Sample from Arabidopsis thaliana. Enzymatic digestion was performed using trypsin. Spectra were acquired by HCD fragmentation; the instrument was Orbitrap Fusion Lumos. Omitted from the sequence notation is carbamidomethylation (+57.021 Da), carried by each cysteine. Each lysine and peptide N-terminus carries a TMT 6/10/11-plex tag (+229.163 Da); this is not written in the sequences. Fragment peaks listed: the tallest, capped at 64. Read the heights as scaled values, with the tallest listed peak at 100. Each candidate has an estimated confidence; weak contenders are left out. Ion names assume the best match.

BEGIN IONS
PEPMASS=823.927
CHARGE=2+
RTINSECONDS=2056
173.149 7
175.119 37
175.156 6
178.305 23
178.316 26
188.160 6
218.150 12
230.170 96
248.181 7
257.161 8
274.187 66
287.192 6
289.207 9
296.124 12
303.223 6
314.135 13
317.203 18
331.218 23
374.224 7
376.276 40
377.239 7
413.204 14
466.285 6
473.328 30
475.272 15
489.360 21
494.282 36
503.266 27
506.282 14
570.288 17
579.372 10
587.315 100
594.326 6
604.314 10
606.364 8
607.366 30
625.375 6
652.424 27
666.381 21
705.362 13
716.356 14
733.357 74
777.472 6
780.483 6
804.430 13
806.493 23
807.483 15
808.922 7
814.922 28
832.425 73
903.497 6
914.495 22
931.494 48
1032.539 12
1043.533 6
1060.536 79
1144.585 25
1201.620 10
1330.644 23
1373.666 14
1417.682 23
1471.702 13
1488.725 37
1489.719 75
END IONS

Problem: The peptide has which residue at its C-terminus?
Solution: That is arginine (R).

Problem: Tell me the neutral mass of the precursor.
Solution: Computed: 1645.839 Da. Method: (m/z − 1.00728) × 2.

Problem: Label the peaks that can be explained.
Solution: 175.12: y1, 274.19: y2, 587.32: y5, 716.36: y6, 914.50: y8, 1043.53: y9, 1144.59: y10, 1330.64: y12, 317.20: b1, 374.22: b2, 503.27: b3, 604.31: b4, 733.36: b5, 832.43: b6, 931.49: b7, 1060.54: b8, 1373.67: b11, 257.16: y2-NH3, 570.29: y5-NH3, 289.21: a1, 475.27: a3, 705.36: a5, 804.43: a6, 903.50: a7, 1032.54: a8, 814.92: precursor-H2O(2+), 296.12: int. EPS-H2O, 314.14: int. EPS, 413.20: int. VEPS, 230.17: tag ion

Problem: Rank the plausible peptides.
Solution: SGETEVVEPSEVR
Probability correct: 0.99

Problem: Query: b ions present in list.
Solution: b1, b2, b3, b4, b5, b6, b7, b8 and b11.

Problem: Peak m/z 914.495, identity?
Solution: mz=914.495; ion=y8; description=the last 8 residues (VVEPSEVR), charge 1+